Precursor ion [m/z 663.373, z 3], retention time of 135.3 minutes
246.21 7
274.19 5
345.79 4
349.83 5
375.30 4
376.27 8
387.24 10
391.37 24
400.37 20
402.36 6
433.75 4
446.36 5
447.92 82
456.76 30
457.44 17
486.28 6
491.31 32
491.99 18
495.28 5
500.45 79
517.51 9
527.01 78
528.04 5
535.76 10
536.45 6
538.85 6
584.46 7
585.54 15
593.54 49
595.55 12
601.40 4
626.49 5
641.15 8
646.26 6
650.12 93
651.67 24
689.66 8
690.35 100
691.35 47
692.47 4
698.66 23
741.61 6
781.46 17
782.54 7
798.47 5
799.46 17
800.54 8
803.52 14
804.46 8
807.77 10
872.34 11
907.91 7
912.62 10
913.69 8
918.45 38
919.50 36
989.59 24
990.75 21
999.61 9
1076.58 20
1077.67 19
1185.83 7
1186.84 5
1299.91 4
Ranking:
1) [TMT6plex]-GAQVLTISADLPFAQ[Deamidated]AR: 98%
Modifications: a TMT 6/10/11-plex tag on the N-terminus and deamidation on Q15 | Chemical formula: C86[13C]4H147N22[15N]O27 | Cleavages seen: 11 of 16 | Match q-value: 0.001 | Organism: Paratrimastix pyriformis
Assignments: 246.21 = y2 | 375.30 = y3 | 446.36 = y4 | 690.35 = y6 | 345.79 = y6++ | 803.52 = y7 | 402.36 = y7++ | 918.45 = y8 | 989.59 = y9 | 495.28 = y9++ | 1076.58 = y10 | 538.85 = y10++ | 595.55 = y11++ | 585.54 = b4 | 799.46 = b6 | 400.37 = b6++ | 912.62 = b7 | 999.61 = b8 | 500.45 = b8++ | 535.76 = b9++ | 1185.83 = b10 | 650.12 = b11++ | 807.77 = b14++ | 872.34 = b15++ | 907.91 = b16++ | 781.46 = b6-H2O | 491.31 = b8-H2O++ | 527.01 = b9-H2O++ | 584.46 = b10-H2O++ | 641.15 = b11-H2O++ | 689.66 = b12-H2O++ | 593.54 = b10++ or y5 | 698.66 = b12++ or b5 | 691.35 = y6 isotope | 800.54 = b6 isotope | 804.46 = y7 isotope | 1186.84 = b10 isotope

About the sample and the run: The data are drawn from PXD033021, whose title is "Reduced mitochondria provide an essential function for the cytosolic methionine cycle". Sample source (organism): Paratrimastix pyriformis. The sample: material: cells; tmt channels: differential centrifugation subcellular fractions (LOPIT). Protein cleavage by trypsin. Run on Orbitrap Fusion, fragmented with CID. Low-resolution MS/MS; allow 0.5 m/z on fragment masses.